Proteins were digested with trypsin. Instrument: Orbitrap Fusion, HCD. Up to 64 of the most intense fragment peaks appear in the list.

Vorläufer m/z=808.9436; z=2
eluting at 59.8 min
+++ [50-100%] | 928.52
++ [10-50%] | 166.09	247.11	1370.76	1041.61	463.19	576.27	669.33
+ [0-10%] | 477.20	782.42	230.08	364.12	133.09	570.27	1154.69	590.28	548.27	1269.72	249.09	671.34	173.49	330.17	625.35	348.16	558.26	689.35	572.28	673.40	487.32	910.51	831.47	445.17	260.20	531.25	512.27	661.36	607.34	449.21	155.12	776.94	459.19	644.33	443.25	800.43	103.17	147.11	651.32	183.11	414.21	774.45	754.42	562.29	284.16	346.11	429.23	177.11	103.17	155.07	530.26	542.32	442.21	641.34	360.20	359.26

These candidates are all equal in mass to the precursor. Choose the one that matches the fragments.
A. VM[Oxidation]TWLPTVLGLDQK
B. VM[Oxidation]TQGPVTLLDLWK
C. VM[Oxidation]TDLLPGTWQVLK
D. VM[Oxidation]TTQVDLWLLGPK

Option C. Count of matched b and y ions: 6 for A, 5 for B, 17 for C and 6 for D.

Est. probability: 99%
Peaks accounted for: 147.11: y1, 183.11: b2-CH4SO, 247.11: b2, 249.09: internal M[Oxidation]T, 260.20: y2, 284.16: b3-CH4SO, 330.17: internal TDL, 346.11: internal M[Oxidation]TD-H2O, 348.16: b3, 359.26: y3, 364.12: internal M[Oxidation]TD, 414.21: internal WQV, 442.21: internal PGTW, 443.25: internal TDLL, 445.17: b4-H2O, 463.19: b4, 477.20: internal M[Oxidation]TDL, 487.32: y4, 512.27: b5-CH4SO, 548.27: a5, 558.26: b5-H2O, 570.27: internal PGTWQ, 576.27: b5, 625.35: b6-CH4SO, 661.36: a6, 669.33: internal PGTWQV, 671.34: b6-H2O, 673.40: y5, 689.35: b6, 774.45: y6, 776.94: precursor-CH4SO++, 800.43: precursor-NH3++, 831.47: y7, 910.51: y8-H2O, 928.52: y8, 1041.61: y9, 1154.69: y10, 1269.72: y11, 1370.76: y12